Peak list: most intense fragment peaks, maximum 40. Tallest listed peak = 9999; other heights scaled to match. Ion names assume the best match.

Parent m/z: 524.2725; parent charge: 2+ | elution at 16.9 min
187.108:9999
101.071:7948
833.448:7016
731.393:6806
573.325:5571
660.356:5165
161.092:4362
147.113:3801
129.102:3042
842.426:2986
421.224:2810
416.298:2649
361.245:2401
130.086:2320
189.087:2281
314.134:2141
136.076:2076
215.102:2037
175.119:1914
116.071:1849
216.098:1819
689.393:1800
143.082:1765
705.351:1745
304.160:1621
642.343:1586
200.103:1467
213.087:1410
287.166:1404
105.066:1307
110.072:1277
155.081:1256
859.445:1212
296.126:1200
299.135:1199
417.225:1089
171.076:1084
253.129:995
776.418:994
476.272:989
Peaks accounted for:
101.071: immonium Q
129.102: y1-H2O+
130.086: y1-NH3+
147.113: y1+
161.092: a2+
171.076: b2-H2O+
189.087: b2+
200.103: QA internal
213.087: PD internal
216.098: SQ internal
287.166: y5++
296.126: PDT-H2O internal
299.135: b3-H2O+
314.134: PDT internal
361.245: y3+
421.224: y8-H2O++
476.272: y4+
573.325: y5+
642.343: y6-H2O+
660.356: y6+
731.393: y7+
842.426: y8-NH3+
859.445: y8+
Match: TSQASPDTIK - probable
Mods: none | Theoretical neutral mass: 1046.5244 Da | Explained intensity: 61% | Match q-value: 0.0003 | Precursor neutral mass: 1046.530 Da | Order not fixed by the main ion series: T1-S2, T8-I9

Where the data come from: The sample analysed here came from Bacillus amyloliquefaciens. Culture supernatant proteins precipitated with ammonium sulfate, FASP digestion with trypsin, C18 desalting; nanoLC-MS/MS on C18 (60 min gradient) with Q Exactive, positive mode, data-dependent top10 HCD. Conditions of this sample: strain: Ba168 (CGMCC 6462); material: culture supernatant proteins; medium: inorganic nitrogen medium (glucose, ammonium sulfate); time: 72 h; extract: ammonium sulfate precipitate, tryptic digest. The digestion used trypsin. MS instrument: Q Exactive.